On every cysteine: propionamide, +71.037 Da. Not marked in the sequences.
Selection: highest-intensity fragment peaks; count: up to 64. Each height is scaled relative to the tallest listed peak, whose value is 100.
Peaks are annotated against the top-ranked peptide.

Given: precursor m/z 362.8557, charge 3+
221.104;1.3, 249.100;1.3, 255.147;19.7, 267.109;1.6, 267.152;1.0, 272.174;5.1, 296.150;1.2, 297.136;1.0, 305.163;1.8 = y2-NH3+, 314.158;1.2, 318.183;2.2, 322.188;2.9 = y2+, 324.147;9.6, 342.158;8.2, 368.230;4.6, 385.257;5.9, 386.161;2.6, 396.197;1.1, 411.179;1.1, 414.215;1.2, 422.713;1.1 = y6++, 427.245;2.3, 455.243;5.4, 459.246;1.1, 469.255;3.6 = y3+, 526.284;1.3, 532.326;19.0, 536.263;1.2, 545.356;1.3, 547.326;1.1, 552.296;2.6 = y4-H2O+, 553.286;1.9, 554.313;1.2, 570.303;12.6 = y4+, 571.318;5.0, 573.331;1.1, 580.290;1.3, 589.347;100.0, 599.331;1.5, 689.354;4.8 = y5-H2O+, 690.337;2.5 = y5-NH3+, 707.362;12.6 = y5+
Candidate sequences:
- IEHHTFFR: 0.99
PTMs: none
Molecular formula: C51H71N15O12
Monoisotopic mass: 1085.5407 Da
Intensity explained: 17%
Bond coverage: 5 of 7
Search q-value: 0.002
Protein: Band 4.1-like protein 1 (EPB41L1, Q9H4G0)
Taxon: Homo sapiens
Measured neutral mass: 1085.545 Da
Order taken from the database: I1-E2, F7-R8

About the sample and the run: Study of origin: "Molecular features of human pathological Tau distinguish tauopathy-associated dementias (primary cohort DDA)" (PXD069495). The origin of the sample is Homo sapiens. Sample details: material: cerebral cortex; clinical group: chronic traumatic encephalopathy; extract: sarkosyl-insoluble fraction. Enzymatic digestion was performed using trypsin. The experiment used timsTOF Pro as its mass spectrometer.